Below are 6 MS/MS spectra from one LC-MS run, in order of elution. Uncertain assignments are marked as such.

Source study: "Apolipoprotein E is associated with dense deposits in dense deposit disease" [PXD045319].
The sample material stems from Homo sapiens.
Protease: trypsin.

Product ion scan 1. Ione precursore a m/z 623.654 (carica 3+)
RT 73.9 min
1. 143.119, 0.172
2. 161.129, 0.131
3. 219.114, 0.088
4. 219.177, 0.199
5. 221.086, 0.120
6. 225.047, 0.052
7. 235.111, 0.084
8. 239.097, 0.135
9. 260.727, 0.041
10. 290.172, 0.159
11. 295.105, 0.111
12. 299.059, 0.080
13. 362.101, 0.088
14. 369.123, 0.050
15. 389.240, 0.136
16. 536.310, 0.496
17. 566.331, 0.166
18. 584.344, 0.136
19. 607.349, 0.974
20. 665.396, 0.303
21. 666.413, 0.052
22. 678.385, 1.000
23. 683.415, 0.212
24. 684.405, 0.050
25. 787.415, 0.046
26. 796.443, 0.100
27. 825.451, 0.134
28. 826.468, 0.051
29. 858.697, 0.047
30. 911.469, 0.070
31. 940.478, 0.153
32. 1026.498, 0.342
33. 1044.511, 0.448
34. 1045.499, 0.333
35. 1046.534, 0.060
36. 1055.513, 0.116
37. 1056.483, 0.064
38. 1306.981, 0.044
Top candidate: EQLK(me)AVMDDFAAFVEK(me)
Assignment confidence: more likely than not
Also possible: E(me)QLKAVMDDFAAFVEK(me), less likely
Observed mass: 1867.940 Da
What each peak is for the first candidate:
1. 143.119, 0.172 = y1-18
2. 161.129, 0.131 = y1
3. 219.114, 0.088 = int FA
4. 219.177, 0.199 = ?
5. 221.086, 0.120 = ?
6. 225.047, 0.052 = ?
7. 235.111, 0.084 = ?
8. 239.097, 0.135 = ?
9. 260.727, 0.041 = ?
10. 290.172, 0.159 = y2
11. 295.105, 0.111 = ?
12. 299.059, 0.080 = ?
13. 362.101, 0.088 = int MDD
14. 369.123, 0.050 = ?
15. 389.240, 0.136 = y3
16. 536.310, 0.496 = y4
17. 566.331, 0.166 = b5-18
18. 584.344, 0.136 = b5
19. 607.349, 0.974 = y5
20. 665.396, 0.303 = b6-18
21. 666.413, 0.052 = ?
22. 678.385, 1.000 = y6
23. 683.415, 0.212 = b6
24. 684.405, 0.050 = ?
25. 787.415, 0.046 = ?
26. 796.443, 0.100 = b7-18
27. 825.451, 0.134 = y7
28. 826.468, 0.051 = ?
29. 858.697, 0.047 = ?
30. 911.469, 0.070 = b8-18
31. 940.478, 0.153 = y8
32. 1026.498, 0.342 = b9-18
33. 1044.511, 0.448 = b9
34. 1045.499, 0.333 = ?
35. 1046.534, 0.060 = ?
36. 1055.513, 0.116 = y9
37. 1056.483, 0.064 = ?
38. 1306.981, 0.044 = ?

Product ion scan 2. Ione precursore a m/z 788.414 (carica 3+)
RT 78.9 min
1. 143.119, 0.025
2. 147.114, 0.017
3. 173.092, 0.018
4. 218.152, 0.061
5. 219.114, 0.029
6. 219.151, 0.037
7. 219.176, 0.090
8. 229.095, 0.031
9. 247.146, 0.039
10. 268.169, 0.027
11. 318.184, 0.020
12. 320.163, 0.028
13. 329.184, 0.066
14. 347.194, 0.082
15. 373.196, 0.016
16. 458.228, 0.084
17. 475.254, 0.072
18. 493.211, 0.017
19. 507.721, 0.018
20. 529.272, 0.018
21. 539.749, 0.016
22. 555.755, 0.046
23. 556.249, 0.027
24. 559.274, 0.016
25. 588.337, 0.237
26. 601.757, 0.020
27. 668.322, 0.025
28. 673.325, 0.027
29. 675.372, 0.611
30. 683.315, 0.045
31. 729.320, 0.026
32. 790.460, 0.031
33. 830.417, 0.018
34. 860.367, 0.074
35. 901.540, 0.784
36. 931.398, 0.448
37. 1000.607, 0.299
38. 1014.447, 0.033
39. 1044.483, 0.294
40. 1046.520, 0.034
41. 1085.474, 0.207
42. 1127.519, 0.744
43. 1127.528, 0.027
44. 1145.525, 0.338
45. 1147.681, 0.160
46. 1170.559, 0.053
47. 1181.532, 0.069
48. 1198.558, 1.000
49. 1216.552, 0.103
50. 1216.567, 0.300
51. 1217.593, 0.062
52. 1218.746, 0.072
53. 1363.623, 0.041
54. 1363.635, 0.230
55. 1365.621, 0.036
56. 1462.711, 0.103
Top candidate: NNNEK(me)DMALTAFVLISLQEAK
Assignment confidence: more likely than not
Also possible: NNNE(me)KDMALTAFVLISLQEAK, less likely; NNNEKD(me)MALTAFVLISLQEAK, less likely
Observed mass: 2362.220 Da
What each peak is for the first candidate:
1. 143.119, 0.025 = ?
2. 147.114, 0.017 = y1
3. 173.092, 0.018 = int TA
4. 218.152, 0.061 = y2
5. 219.114, 0.029 = int AF
6. 219.151, 0.037 = int FV-28
7. 219.176, 0.090 = ?
8. 229.095, 0.031 = b2
9. 247.146, 0.039 = int FV
10. 268.169, 0.027 = ?
11. 318.184, 0.020 = int AFV
12. 320.163, 0.028 = int TAF
13. 329.184, 0.066 = y3-18
14. 347.194, 0.082 = y3
15. 373.196, 0.016 = ?
16. 458.228, 0.084 = y4-17
17. 475.254, 0.072 = y4
18. 493.211, 0.017 = ?
19. 507.721, 0.018 = ?
20. 529.272, 0.018 = ?
21. 539.749, 0.016 = ?
22. 555.755, 0.046 = ?
23. 556.249, 0.027 = ?
24. 559.274, 0.016 = ?
25. 588.337, 0.237 = y5
26. 601.757, 0.020 = ?
27. 668.322, 0.025 = ?
28. 673.325, 0.027 = b12-18^2
29. 675.372, 0.611 = y6
30. 683.315, 0.045 = ?
31. 729.320, 0.026 = b6
32. 790.460, 0.031 = ?
33. 830.417, 0.018 = ?
34. 860.367, 0.074 = b7
35. 901.540, 0.784 = y8
36. 931.398, 0.448 = b8
37. 1000.607, 0.299 = y9
38. 1014.447, 0.033 = ?
39. 1044.483, 0.294 = b9
40. 1046.520, 0.034 = ?
41. 1085.474, 0.207 = ?
42. 1127.519, 0.744 = b10-18
43. 1127.528, 0.027 = ?
44. 1145.525, 0.338 = b10
45. 1147.681, 0.160 = y10
46. 1170.559, 0.053 = ?
47. 1181.532, 0.069 = ?
48. 1198.558, 1.000 = b11-18
49. 1216.552, 0.103 = ?
50. 1216.567, 0.300 = b11
51. 1217.593, 0.062 = ?
52. 1218.746, 0.072 = ?
53. 1363.623, 0.041 = ?
54. 1363.635, 0.230 = b12
55. 1365.621, 0.036 = ?
56. 1462.711, 0.103 = b13

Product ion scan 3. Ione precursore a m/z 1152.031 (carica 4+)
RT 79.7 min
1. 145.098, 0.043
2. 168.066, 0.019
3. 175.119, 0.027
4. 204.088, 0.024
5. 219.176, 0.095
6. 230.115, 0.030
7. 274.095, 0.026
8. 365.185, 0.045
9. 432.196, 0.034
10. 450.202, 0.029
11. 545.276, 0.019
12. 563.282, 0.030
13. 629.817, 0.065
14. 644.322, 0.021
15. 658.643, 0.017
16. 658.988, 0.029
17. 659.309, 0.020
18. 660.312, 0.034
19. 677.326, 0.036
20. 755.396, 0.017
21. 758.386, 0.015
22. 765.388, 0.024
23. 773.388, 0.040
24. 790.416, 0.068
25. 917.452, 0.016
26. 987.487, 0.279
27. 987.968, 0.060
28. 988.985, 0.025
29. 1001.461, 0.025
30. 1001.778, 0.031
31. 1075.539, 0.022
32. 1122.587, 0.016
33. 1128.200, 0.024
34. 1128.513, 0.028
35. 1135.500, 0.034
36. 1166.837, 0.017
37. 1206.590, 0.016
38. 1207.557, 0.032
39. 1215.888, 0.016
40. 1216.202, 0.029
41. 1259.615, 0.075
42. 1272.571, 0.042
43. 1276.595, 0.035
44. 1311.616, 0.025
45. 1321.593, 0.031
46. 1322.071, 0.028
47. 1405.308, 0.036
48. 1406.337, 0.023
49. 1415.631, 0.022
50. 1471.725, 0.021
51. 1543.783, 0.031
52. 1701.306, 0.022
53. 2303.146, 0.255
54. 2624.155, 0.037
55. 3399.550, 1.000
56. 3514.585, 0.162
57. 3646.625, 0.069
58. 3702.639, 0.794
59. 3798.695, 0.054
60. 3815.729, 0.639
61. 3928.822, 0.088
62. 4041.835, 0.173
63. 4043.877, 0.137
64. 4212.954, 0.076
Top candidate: TAGYGINILGMDPLSTPFDNEFYNGLC(cam)N(deam)RDRDGNTLTYYR
Assignment confidence: more likely than not
Also possible: TAGYGINILGMDPLSTPFDNEFYN(deam)GLC(cam)NRDRDGNTLTYYR, less likely
Observed mass: 4604.095 Da
What each peak is for the first candidate:
1. 145.098, 0.043 = a2
2. 168.066, 0.019 = ?
3. 175.119, 0.027 = y1
4. 204.088, 0.024 = ?
5. 219.176, 0.095 = ?
6. 230.115, 0.030 = b3
7. 274.095, 0.026 = ?
8. 365.185, 0.045 = ?
9. 432.196, 0.034 = b5-18
10. 450.202, 0.029 = b5
11. 545.276, 0.019 = b6-18
12. 563.282, 0.030 = b6
13. 629.817, 0.065 = y10^2
14. 644.322, 0.021 = ?
15. 658.643, 0.017 = ?
16. 658.988, 0.029 = y16^3
17. 659.309, 0.020 = ?
18. 660.312, 0.034 = b7-17
19. 677.326, 0.036 = b7
20. 755.396, 0.017 = ?
21. 758.386, 0.015 = ?
22. 765.388, 0.024 = y12^2
23. 773.388, 0.040 = b8-17
24. 790.416, 0.068 = b8
25. 917.452, 0.016 = ?
26. 987.487, 0.279 = y8
27. 987.968, 0.060 = y16^2
28. 988.985, 0.025 = ?
29. 1001.461, 0.025 = ?
30. 1001.778, 0.031 = ?
31. 1075.539, 0.022 = ?
32. 1122.587, 0.016 = ?
33. 1128.200, 0.024 = ?
34. 1128.513, 0.028 = ?
35. 1135.500, 0.034 = ?
36. 1166.837, 0.017 = ?
37. 1206.590, 0.016 = b12
38. 1207.557, 0.032 = ?
39. 1215.888, 0.016 = y30^3
40. 1216.202, 0.029 = ?
41. 1259.615, 0.075 = ?
42. 1272.571, 0.042 = y32^3
43. 1276.595, 0.035 = ?
44. 1311.616, 0.025 = ?
45. 1321.593, 0.031 = y21^2
46. 1322.071, 0.028 = ?
47. 1405.308, 0.036 = ?
48. 1406.337, 0.023 = ?
49. 1415.631, 0.022 = ?
50. 1471.725, 0.021 = ?
51. 1543.783, 0.031 = ?
52. 1701.306, 0.022 = ?
53. 2303.146, 0.255 = ?
54. 2624.155, 0.037 = y21-18
55. 3399.550, 1.000 = y28
56. 3514.585, 0.162 = y29
57. 3646.625, 0.069 = ?
58. 3702.639, 0.794 = y31
59. 3798.695, 0.054 = y32-17
60. 3815.729, 0.639 = y32
61. 3928.822, 0.088 = y33
62. 4041.835, 0.173 = ?
63. 4043.877, 0.137 = ?
64. 4212.954, 0.076 = y36

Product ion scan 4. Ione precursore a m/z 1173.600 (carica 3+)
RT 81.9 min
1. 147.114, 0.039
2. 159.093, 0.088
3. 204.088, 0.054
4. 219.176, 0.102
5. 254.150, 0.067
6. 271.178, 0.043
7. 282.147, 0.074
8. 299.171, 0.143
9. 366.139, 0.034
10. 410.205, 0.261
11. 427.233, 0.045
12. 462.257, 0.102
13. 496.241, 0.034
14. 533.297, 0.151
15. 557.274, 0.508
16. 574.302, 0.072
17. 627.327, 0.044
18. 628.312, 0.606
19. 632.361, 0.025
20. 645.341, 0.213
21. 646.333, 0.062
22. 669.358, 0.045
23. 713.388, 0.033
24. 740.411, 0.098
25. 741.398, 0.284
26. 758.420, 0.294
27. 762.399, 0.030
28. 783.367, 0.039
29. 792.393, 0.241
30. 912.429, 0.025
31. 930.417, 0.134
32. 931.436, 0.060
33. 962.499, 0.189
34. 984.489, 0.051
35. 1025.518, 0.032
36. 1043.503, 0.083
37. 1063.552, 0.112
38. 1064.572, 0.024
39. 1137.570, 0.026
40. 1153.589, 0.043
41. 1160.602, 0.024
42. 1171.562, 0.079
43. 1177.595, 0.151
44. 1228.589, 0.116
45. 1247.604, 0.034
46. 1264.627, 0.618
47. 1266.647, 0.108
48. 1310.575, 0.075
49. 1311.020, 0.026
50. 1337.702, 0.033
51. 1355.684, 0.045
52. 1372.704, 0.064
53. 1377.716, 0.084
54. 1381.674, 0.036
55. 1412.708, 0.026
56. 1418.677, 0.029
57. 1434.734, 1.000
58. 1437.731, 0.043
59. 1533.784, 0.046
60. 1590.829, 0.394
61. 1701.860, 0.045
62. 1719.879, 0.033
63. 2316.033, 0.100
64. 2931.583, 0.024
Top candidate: unidentified
Observed mass: 3517.778 Da

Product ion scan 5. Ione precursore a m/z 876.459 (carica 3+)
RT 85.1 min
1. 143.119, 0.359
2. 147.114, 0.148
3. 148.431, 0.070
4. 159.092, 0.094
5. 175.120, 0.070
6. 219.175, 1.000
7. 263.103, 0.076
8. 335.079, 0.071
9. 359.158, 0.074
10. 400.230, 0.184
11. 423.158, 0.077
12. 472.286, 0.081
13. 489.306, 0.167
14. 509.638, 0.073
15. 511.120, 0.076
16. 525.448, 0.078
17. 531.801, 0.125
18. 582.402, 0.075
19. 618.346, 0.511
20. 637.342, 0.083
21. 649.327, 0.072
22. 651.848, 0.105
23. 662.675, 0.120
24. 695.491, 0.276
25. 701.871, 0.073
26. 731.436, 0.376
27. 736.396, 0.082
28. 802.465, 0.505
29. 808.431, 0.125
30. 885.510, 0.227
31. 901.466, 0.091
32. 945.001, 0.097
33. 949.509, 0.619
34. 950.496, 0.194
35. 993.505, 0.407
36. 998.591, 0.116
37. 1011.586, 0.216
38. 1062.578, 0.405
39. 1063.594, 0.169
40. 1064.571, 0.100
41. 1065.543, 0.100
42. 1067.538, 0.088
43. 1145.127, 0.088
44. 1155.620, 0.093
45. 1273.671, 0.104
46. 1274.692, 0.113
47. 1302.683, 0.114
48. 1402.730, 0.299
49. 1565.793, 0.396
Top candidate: LVK(me)VQLSNDFDEYIM(ox)AIEQTIK
Assignment confidence: highly likely
Modifications: methylation on K3 and oxidation on M15; Elemental formula: C118H191N27O38S; Calculated monoisotopic mass: 2626.3564 Da; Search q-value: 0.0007; Observed mass: 2626.355 Da; Residues the ladder does not order: L1-Q5, S7-D9, F10-D11, Q19-I21
What each peak is:
1. 143.119, 0.359 = ?
2. 147.114, 0.148 = y1
3. 148.431, 0.070 = ?
4. 159.092, 0.094 = ?
5. 175.120, 0.070 = ?
6. 219.175, 1.000 = ?
7. 263.103, 0.076 = int DF
8. 335.079, 0.071 = ?
9. 359.158, 0.074 = int EQT
10. 400.230, 0.184 = ?
11. 423.158, 0.077 = ?
12. 472.286, 0.081 = y4-17
13. 489.306, 0.167 = y4
14. 509.638, 0.073 = ?
15. 511.120, 0.076 = ?
16. 525.448, 0.078 = ?
17. 531.801, 0.125 = y9^2
18. 582.402, 0.075 = b5
19. 618.346, 0.511 = y5
20. 637.342, 0.083 = b11^2
21. 649.327, 0.072 = ?
22. 651.848, 0.105 = ?
23. 662.675, 0.120 = ?
24. 695.491, 0.276 = b6
25. 701.871, 0.073 = b12^2
26. 731.436, 0.376 = y6
27. 736.396, 0.082 = ?
28. 802.465, 0.505 = y7
29. 808.431, 0.125 = ?
30. 885.510, 0.227 = y8-64
31. 901.466, 0.091 = ?
32. 945.001, 0.097 = ?
33. 949.509, 0.619 = y8
34. 950.496, 0.194 = ?
35. 993.505, 0.407 = ?
36. 998.591, 0.116 = y9-64
37. 1011.586, 0.216 = b9
38. 1062.578, 0.405 = y9
39. 1063.594, 0.169 = ?
40. 1064.571, 0.100 = ?
41. 1065.543, 0.100 = ?
42. 1067.538, 0.088 = ?
43. 1145.127, 0.088 = ?
44. 1155.620, 0.093 = ?
45. 1273.671, 0.104 = b11
46. 1274.692, 0.113 = ?
47. 1302.683, 0.114 = ?
48. 1402.730, 0.299 = b12
49. 1565.793, 0.396 = b13

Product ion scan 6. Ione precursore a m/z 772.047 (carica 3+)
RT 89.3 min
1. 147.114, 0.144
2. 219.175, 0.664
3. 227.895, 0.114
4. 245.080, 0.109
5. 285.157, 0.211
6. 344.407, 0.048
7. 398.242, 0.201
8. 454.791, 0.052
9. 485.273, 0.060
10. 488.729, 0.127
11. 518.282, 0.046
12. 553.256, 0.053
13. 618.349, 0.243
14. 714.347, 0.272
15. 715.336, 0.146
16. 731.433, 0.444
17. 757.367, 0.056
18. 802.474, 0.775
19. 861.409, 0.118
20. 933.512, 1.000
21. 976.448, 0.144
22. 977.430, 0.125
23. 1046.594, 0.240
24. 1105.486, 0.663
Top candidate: (cam)-VQLSNDFDEYIMAIEQTIK
Assignment confidence: more likely than not
Observed mass: 2313.119 Da
What each peak is:
1. 147.114, 0.144 = y1
2. 219.175, 0.664 = ?
3. 227.895, 0.114 = ?
4. 245.080, 0.109 = int DE
5. 285.157, 0.211 = b2
6. 344.407, 0.048 = ?
7. 398.242, 0.201 = b3
8. 454.791, 0.052 = ?
9. 485.273, 0.060 = b4
10. 488.729, 0.127 = ?
11. 518.282, 0.046 = ?
12. 553.256, 0.053 = ?
13. 618.349, 0.243 = y5
14. 714.347, 0.272 = b6
15. 715.336, 0.146 = ?
16. 731.433, 0.444 = y6
17. 757.367, 0.056 = ?
18. 802.474, 0.775 = y7
19. 861.409, 0.118 = b7
20. 933.512, 1.000 = y8
21. 976.448, 0.144 = b8
22. 977.430, 0.125 = ?
23. 1046.594, 0.240 = y9
24. 1105.486, 0.663 = b9